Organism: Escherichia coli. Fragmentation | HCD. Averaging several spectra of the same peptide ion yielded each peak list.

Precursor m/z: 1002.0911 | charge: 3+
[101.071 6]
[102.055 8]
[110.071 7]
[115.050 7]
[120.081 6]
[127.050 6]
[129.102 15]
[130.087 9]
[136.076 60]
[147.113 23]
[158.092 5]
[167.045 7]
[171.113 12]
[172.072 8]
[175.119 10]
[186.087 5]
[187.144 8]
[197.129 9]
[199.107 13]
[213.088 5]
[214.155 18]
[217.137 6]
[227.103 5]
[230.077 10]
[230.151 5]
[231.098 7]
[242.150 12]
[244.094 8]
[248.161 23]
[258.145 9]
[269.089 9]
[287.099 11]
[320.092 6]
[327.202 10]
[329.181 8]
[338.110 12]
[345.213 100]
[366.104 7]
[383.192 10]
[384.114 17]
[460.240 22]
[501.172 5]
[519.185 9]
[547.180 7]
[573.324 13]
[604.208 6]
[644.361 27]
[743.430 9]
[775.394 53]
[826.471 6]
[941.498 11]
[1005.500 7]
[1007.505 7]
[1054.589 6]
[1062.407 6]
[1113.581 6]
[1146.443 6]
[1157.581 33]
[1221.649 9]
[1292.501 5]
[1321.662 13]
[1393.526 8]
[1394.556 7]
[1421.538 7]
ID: GGDGNYGYNAATEEYGNMIDM(ox)GILDPTK plus a sodium ion in place of a proton (+21.982 Da), site not determined - 85%
Protein: Chaperonin GroEL (groEL, P0A6F5); Residues: 471-498; Taxon: Escherichia coli
Fragment ions:
- 345.21: y3
- 136.08: imm. Y
- 147.11: y1
- 248.16: y2
- 460.24: y4
- 384.11: b5-NH3
- 129.10: y1-H2O
- 199.11: internal PT
- 573.32: y5
- 171.11: internal GI
- 941.50: y9-CH4SO
- 287.10: b4
- 230.08: b3
- 327.20: y3-H2O
- 743.43: y7
- 130.09: y1-NH3
- 269.09: b4-H2O
- 172.07: internal GN
- 102.06: imm. E
- 115.05: b2
- 547.18: b6-NH3
- 1005.50: y9
- 231.10: internal TE
- 826.47: y8-CH4SO
- 1054.59: y10-CH4SO
- 320.09: internal DM(ox)G
- 230.15: y2-H2O
- 158.09: internal NA-CO
- 186.09: internal NA
- 213.09: internal DP